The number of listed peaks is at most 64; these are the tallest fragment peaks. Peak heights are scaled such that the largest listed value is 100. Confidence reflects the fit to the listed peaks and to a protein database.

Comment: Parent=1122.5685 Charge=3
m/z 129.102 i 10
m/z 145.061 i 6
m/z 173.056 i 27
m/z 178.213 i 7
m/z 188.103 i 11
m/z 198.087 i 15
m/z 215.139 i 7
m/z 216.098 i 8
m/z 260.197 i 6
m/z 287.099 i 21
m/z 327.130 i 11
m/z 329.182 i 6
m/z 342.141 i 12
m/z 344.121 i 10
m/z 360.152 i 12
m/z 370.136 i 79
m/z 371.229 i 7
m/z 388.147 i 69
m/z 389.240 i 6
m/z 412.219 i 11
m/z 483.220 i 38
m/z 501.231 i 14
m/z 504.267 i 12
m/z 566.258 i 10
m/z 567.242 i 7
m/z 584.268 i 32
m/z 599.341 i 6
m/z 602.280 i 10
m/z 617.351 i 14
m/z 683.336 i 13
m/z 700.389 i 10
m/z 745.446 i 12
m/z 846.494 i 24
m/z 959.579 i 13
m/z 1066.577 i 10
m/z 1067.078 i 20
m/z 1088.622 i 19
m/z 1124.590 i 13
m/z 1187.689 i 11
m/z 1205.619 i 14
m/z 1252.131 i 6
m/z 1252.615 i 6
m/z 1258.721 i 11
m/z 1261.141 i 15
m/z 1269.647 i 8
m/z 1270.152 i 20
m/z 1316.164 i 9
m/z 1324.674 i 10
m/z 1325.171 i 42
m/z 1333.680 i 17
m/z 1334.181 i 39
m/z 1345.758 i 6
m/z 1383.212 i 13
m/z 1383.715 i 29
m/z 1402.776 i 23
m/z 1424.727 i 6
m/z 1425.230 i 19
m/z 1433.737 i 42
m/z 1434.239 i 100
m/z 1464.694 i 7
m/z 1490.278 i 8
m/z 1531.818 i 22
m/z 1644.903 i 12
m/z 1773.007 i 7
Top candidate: (ac)-ENTITVQQYDSNGTKLEGSAVEITKLDEIK
Reliability: 0.99
Monoisotopic mass: 3364.6886 Da
Bond coverage: 22 of 29
Order taken from the database: E1-T3, Y9-D10, S11-T14, I29-K30
Peak identities:
m/z 260.197: y2
m/z 389.240: y3
m/z 504.267: y4
m/z 617.351: y5
m/z 745.446: y6
m/z 846.494: y7
m/z 959.579: y8
m/z 1088.622: y9
m/z 1187.689: y10
m/z 1258.721: y11
m/z 1345.758: y12
m/z 1402.776: y13
m/z 1531.818: y14
m/z 1644.903: y15
m/z 1773.007: y16
m/z 1066.577: y20^2+
m/z 1205.619: y22^2+
m/z 1269.647: y23^2+
m/z 1333.680: y24^2+
m/z 1383.212: y25^2+
m/z 1433.737: y26^2+
m/z 1490.278: y27^2+
m/z 129.102: y1-H2O
m/z 371.229: y3-H2O
m/z 599.341: y5-H2O
m/z 1261.141: y23-NH3^2+
m/z 1324.674: y24-H2O^2+
m/z 1325.171: y24-NH3^2+
m/z 1424.727: y26-H2O^2+
m/z 1425.230: y26-NH3^2+
m/z 145.061: GS internal
m/z 188.103: NT-CO internal
m/z 198.087: NT-H2O internal
m/z 215.139: TI internal
m/z 216.098: NT internal
m/z 329.182: NTI internal
m/z 360.152: SNGT internal
m/z 1067.078: y20^2+ isotope
m/z 1270.152: y23^2+ isotope
m/z 1334.181: y24^2+ isotope
m/z 1383.715: y25^2+ isotope
m/z 1434.239: y26^2+ isotope

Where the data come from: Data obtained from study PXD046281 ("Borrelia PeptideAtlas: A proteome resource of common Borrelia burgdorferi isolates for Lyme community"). This one is from Borreliella burgdorferi. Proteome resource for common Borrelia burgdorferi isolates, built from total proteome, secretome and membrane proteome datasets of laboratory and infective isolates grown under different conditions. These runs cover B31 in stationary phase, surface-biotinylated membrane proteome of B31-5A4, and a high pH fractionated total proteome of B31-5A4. The sample: run type: fraction series; strain: B31-5A4; extract: total proteome, high pH reversed-phase fractionation; fraction: fraction 13.